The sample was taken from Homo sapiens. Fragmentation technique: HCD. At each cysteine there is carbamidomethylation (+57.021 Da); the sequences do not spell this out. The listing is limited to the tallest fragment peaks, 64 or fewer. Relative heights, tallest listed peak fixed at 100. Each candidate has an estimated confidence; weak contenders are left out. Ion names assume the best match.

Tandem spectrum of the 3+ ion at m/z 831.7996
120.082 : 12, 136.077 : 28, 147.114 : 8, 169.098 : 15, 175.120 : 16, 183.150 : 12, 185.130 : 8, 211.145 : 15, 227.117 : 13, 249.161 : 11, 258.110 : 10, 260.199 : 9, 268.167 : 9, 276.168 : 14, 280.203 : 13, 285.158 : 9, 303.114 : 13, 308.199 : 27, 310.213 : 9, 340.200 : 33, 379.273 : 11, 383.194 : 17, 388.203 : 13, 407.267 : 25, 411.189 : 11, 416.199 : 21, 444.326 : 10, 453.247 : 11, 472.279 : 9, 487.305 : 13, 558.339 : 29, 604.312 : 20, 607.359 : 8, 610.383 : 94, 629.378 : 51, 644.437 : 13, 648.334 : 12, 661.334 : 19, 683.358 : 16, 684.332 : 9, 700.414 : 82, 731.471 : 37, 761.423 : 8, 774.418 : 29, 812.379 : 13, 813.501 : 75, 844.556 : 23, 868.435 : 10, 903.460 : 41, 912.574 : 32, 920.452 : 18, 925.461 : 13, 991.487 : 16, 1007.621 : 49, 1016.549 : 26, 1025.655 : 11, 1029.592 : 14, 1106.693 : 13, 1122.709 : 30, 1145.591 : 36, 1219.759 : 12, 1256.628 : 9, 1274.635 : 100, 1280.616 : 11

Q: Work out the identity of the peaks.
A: 175.120 [y1] | 487.305 [y4] | 558.339 [y5] | 629.378 [y6] | 700.414 [y7] | 813.501 [y8] | 912.574 [y9] | 1025.655 [y10] | 1122.709 [y11] | 1219.759 [y12] | 610.383 [y12²⁺] | 604.312 [b5] | 661.334 [b6] | 774.418 [b7] | 903.460 [b8] | 1016.549 [b9] | 1145.591 [b10] | 1274.635 [b11] | 1256.628 [b11-H2O] | 183.150 [internal PL-CO] | 185.130 [internal LA] | 211.145 [internal PL] | 285.158 [internal ANV] | 308.199 [internal PPL] | 310.213 [internal PLV] | 407.267 [internal PPLV]

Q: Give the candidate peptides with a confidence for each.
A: {"(-17.03)-QLELHGIELEEPPLVLAAANVVR": "99%"}